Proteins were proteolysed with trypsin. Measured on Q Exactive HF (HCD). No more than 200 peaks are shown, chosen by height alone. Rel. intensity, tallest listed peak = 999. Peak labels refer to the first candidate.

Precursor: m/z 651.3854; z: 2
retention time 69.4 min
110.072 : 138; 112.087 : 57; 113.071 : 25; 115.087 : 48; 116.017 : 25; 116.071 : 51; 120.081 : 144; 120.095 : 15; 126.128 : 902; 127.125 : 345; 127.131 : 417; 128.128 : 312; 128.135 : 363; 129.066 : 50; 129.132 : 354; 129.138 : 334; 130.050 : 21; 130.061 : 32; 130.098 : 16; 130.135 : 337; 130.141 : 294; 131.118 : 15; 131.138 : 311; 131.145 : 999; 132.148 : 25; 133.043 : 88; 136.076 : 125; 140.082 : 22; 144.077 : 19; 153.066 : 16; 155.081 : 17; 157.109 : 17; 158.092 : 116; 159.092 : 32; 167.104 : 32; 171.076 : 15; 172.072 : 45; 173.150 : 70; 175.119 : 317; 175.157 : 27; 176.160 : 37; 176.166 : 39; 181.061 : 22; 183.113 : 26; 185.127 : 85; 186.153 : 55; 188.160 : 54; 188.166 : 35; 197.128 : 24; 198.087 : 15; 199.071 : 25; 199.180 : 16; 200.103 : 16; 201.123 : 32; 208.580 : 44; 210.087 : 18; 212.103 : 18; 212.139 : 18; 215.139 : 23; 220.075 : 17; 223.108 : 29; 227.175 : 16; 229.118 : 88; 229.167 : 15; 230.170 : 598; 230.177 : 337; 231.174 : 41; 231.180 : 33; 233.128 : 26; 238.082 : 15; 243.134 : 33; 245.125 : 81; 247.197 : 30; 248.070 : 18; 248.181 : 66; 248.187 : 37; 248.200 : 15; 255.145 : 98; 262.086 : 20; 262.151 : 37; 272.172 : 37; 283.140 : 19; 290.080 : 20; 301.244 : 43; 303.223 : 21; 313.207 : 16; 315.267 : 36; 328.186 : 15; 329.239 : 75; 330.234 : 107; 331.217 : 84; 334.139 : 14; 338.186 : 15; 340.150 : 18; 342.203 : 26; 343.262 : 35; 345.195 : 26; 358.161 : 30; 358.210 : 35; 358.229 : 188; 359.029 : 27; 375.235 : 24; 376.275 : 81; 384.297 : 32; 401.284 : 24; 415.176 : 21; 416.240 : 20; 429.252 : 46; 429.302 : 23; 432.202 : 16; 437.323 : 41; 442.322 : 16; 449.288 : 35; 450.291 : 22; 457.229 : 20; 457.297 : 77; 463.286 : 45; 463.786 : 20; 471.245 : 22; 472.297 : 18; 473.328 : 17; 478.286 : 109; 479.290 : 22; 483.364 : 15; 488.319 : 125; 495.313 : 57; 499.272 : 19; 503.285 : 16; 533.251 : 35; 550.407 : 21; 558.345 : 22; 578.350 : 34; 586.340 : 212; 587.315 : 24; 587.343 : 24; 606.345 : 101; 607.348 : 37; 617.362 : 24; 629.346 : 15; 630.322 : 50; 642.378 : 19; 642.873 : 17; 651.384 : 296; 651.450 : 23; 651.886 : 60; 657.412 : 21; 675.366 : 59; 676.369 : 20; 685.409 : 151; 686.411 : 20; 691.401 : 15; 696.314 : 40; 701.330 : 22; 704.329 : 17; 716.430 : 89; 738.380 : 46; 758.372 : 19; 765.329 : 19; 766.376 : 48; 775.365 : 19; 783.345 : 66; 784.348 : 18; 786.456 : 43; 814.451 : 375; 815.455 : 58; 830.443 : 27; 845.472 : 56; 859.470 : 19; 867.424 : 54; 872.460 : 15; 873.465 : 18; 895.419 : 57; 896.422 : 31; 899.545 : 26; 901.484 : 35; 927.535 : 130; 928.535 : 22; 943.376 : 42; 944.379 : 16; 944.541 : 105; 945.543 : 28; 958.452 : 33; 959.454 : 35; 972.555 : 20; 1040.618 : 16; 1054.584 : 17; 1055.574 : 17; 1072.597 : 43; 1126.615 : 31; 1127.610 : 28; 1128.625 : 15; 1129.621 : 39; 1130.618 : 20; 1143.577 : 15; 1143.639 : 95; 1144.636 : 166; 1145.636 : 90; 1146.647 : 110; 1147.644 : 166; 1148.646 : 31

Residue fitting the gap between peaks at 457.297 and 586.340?
Measured gap 129.043 versus residue mass 129.043: a match to glutamate (E).

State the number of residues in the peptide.
Peptide length = 9 residues.

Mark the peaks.
y1 +R: 175.119
y2 +S: 262.151
y3 +L: 375.235
y4 +L: 488.319
y5 +E: 617.362
y6 +V: 716.430
y7 +E: 845.472
y8 +V: 944.541
b1 +[TMT6plex]-Q: 358.229
b2 +V: 457.297
b3 +E: 586.340
b4 +V: 685.409
b5 +E: 814.451
b6 +L: 927.535
b7 +L: 1040.618
y1-H2O: 157.109
y1-NH3: 158.092
y2-NH3: 245.125
y3-NH3: 358.210
a1: 330.234
a2: 429.302
a3: 558.345
a4: 657.412
a5: 786.456
a6: 899.545
p-H2O^2: 642.378
p^2: 651.384
int. VEV: 328.186
int. EVE-H2O: 340.150
int. VEL: 342.203
int. EVE: 358.161
int. VEVE: 457.229
int. EVEL: 471.245
imm. R-NH3: 112.087
cleaved tag: 230.170
reporter ion: 126.128
reporter ion: 127.125
reporter ion: 127.131
reporter ion: 128.128
reporter ion: 128.135
reporter ion: 129.132
reporter ion: 129.138
reporter ion: 130.135
reporter ion: 130.141
reporter ion: 131.138
reporter ion: 131.145
reporter ion iso1: 132.148
cleaved tag iso1: 231.174
b3 iso1: 587.343
p^2 iso1: 651.886
b4 iso1: 686.411
b5 iso1: 815.455
b6 iso1: 928.535
y8 iso1: 945.543

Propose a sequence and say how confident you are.
[TMT6plex]-QVEVELLSR, probability 99%

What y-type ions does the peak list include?
y1, y2, y3, y4, y5, y6, y7 and y8.

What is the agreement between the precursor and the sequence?
The mass error is +0.7 ppm, as the calculated m/z is 651.3850.

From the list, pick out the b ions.
b1, b2, b3, b4, b5, b6 and b7.